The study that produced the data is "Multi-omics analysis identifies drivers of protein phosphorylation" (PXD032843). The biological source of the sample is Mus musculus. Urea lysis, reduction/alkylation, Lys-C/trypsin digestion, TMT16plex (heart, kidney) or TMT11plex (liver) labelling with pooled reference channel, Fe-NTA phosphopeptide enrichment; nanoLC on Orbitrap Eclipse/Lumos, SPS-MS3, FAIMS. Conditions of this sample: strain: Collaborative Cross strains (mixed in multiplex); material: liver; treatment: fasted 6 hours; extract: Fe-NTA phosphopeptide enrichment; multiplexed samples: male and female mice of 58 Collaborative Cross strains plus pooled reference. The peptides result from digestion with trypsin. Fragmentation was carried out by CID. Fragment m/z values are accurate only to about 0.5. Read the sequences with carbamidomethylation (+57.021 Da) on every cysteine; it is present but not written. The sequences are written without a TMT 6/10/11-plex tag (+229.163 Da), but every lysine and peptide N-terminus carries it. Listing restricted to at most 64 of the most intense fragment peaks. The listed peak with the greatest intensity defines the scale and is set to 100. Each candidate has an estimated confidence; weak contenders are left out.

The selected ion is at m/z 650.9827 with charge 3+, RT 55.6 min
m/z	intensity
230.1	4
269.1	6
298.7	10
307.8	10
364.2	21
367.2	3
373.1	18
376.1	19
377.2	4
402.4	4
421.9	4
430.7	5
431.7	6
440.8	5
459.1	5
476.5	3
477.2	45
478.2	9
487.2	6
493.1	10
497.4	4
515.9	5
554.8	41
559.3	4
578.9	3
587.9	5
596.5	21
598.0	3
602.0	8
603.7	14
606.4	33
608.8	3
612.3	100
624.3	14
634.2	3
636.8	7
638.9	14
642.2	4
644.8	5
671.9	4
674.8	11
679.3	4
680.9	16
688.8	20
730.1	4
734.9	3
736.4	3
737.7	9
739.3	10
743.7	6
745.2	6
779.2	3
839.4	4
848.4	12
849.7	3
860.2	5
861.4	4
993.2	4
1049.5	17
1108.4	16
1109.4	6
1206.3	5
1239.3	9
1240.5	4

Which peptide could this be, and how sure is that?
  HGS[Phospho]WGSGLDMHTK, 0.90
  HGSWGS[Phospho]GLDMHTK, 0.10

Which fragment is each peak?
y3^2 = 307.8, b1 = 367.2, y4^2 or y8^3 = 373.1, y1 = 376.1, y1 isotope = 377.2, y5^2 = 430.7, b7-98^2 = 440.8, y2 = 477.2, y2 isotope = 478.2, b8-98^2 = 497.4, y7^2 = 515.9, b9-98^2 = 554.8, y8^2 = 559.3, y9^2 = 587.9, y3-18 = 596.5, b9^2 = 603.7, b4-98 = 679.3, y10^2 = 680.9, b11-98^2 = 688.8, b5-98 = 736.4, b11^2 = 737.7, b12-98^2 = 739.3

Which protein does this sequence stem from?
Betaine--homocysteine S-methyltransferase 1 (Bhmt, O35490), residues 328 to 340.

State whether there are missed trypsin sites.
Zero missed sites.

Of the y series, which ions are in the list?
y1, y2, y3, y5, y7, y8, y9 and y10.

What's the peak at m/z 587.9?
Assignment for m/z 587.9: y9^2, i.e. the last 9 residues (GSGLDMHTK), charge 2+.